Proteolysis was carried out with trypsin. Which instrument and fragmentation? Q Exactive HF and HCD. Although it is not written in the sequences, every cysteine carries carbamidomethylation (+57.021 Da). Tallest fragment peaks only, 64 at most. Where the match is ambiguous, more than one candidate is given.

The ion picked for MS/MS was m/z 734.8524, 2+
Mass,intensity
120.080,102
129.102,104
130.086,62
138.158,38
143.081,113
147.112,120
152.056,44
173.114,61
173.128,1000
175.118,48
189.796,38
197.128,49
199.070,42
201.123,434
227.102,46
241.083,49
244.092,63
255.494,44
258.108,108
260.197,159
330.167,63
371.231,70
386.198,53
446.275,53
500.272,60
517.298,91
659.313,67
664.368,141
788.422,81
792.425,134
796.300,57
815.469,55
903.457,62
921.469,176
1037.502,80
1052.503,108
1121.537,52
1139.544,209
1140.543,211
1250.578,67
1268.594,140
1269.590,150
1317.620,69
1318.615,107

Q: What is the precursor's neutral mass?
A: Mass (neutral) 1467.690 Da, computed as (m/z − 1.00728) × 2.

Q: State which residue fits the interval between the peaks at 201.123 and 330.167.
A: For a gap of 129.044, the match is glutamate (E), with residue mass 129.043.

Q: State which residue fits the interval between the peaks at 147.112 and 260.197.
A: Gap of 113.085 observed, consistent with residue mass 113.084 for leucine or isoleucine (L/I).

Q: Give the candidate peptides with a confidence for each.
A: SLESMEQFQELK
Probability correct: 0.99

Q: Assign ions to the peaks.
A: 173.13 a2; 201.12 b2; 1140.54 y9+i; 1139.54 y9; 921.47 y7; 260.20 y2; 1269.59 y10+i; 664.37 y5; 1268.59 y10; 792.43 y6; 147.11 y1; 1052.50 y8; 258.11 int(EQ); 129.10 y1-H2O; 120.08 imm(F); 517.30 y4; 371.23 y3-H2O; 1250.58 y10-H2O; 330.17 b3; 130.09 y1-NH3; 903.46 y7-H2O; 500.27 y4-NH3; 1121.54 y9-H2O

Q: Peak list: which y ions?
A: y1, y2, y4, y5, y6, y7, y8, y9 and y10.

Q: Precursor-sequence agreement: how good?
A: Theory gives m/z 734.8530; the error is then -0.9 ppm.